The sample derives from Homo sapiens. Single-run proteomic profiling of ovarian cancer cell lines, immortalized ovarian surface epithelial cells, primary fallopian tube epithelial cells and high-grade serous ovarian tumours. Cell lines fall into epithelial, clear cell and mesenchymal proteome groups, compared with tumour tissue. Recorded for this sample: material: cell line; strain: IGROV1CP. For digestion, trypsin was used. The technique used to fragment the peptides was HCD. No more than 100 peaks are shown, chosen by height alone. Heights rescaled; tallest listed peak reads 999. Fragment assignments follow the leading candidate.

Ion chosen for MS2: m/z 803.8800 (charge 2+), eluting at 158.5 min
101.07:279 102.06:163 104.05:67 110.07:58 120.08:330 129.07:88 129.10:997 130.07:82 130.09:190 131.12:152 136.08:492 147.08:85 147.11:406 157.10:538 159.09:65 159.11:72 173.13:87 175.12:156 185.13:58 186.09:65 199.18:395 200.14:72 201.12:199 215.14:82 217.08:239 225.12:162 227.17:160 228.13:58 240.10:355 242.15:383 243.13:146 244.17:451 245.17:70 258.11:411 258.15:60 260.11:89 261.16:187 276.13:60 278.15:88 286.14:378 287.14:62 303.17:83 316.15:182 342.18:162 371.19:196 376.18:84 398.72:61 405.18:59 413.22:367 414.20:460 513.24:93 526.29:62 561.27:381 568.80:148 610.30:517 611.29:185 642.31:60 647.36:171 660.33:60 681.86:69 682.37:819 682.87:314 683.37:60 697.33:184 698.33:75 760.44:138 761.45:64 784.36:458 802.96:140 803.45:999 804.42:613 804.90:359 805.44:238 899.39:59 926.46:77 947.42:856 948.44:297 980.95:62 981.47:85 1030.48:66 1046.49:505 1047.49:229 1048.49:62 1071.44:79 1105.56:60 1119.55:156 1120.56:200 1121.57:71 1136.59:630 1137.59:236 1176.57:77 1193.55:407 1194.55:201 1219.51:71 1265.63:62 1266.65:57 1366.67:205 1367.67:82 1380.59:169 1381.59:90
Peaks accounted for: immonium Q 101.07, immonium E 102.06, immonium H 110.07, immonium F 120.08, a1 129.10, y1-NH3 130.09, immonium Y 136.08, y1 147.11, b1 157.10, int. EQ-H2O 240.10, int. EQ 258.11, a2 258.15, y2 261.16, b2 286.14, b2 isotope 287.14, y3 376.18, int. EQF 405.18, b3 414.20, y4 513.24, b4 561.27, y5 610.30, y5 isotope 611.29, b5 660.33, y6 697.33, y6 isotope 698.33, y7 784.36, y8 947.42, y9 1046.49, y9 isotope 1047.49, y9 2nd isotope 1048.49, y10 1193.55, y10 isotope 1194.55
Sequence: (+43.01)-IEQFVYSSPHDNK
How sure: 99%
Close rivals: none found
Modifications: carbamylation on the N-terminus; Molecular formula: C71H103N19O24; Backbone bonds with an ion: 12 of 12; Observed mass: 1605.745 Da; Residues whose order the peaks leave open: none